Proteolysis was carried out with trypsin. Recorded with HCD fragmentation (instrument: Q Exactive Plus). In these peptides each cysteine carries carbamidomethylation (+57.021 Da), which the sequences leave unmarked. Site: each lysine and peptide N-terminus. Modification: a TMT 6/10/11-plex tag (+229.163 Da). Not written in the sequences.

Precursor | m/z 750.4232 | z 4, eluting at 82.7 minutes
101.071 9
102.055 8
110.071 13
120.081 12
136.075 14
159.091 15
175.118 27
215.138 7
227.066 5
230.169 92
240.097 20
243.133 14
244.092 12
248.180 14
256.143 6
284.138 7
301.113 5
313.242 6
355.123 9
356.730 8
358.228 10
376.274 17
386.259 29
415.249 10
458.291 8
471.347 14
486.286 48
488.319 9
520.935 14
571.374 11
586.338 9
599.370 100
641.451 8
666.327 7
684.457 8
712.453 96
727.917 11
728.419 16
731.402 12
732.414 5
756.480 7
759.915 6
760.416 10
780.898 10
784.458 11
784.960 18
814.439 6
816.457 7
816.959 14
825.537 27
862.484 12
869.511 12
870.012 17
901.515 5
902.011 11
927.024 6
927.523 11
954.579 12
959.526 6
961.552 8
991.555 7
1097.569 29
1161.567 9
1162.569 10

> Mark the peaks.
101.071 is imm(Q), 102.055 is imm(E), 159.091 is imm(W), 175.118 is y1, 230.169 is intact tag, 244.092 is internal GGE, 301.113 is internal QDG, 358.228 is b1, 415.249 is b2, 458.291 is a3, 486.286 is b3, 488.319 is y4, 571.374 is a4, 599.370 is b4, 641.451 is internal GIIK, 684.457 is a5, 712.453 is b5, 727.917 is y11-CH4SO++, 728.419 is y11-CH4SO++ iso1, 731.402 is y7, 759.915 is y11++, 760.416 is y11++ iso1, 784.458 is y12-CH4SO++, 784.960 is y12-CH4SO++ iso1, 814.439 is y8-CH4SO, 816.457 is y12++, 816.959 is y12++ iso1, 825.537 is b6, 869.511 is y14-CH4SO++, 870.012 is y14-CH4SO++ iso1, 901.515 is y14++, 902.011 is y14++ iso1, 954.579 is b7, 1097.569 is y10-CH4SO, 1161.567 is y10, 1162.569 is y10 iso1

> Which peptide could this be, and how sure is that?
- QGALLLEQDGIIKPWM[+15.9949]GGEISLR (confidence 0.99)

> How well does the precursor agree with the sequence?
Calculation gives m/z 750.4255, hence an error of -3.0 ppm.

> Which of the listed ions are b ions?
b1, b2, b3, b4, b5, b6 and b7.

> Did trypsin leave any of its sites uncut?
No.